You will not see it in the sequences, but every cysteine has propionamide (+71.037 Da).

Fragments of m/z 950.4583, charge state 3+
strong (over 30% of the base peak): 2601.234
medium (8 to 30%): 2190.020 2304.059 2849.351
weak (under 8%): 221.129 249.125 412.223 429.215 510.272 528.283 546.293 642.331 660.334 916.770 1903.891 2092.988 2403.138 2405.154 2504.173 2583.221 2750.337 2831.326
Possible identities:
1. TFPTVNPSTGEVICQVAEGDKEDVDK [low]
Neutral mass: 2848.353 Da
Identified fragments:
2601.234 y24
2849.351 p
2304.059 y21
2190.020 y20
660.334 b6
2403.138 y22
2504.173 y23
528.283 b5-H2O
546.293 b5
2583.221 y24-H2O
221.129 a2
642.331 b6-H2O
249.125 b2
429.215 b4-H2O
2092.988 y19
916.770 y25^3

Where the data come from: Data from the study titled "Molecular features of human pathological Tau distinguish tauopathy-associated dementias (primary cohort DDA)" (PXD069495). The specimen is from Homo sapiens. Sample conditions: material: cerebral cortex; clinical group: chronic traumatic encephalopathy; extract: sarkosyl-insoluble fraction. Protease for the digest: trypsin. The peptides were measured on timsTOF Pro.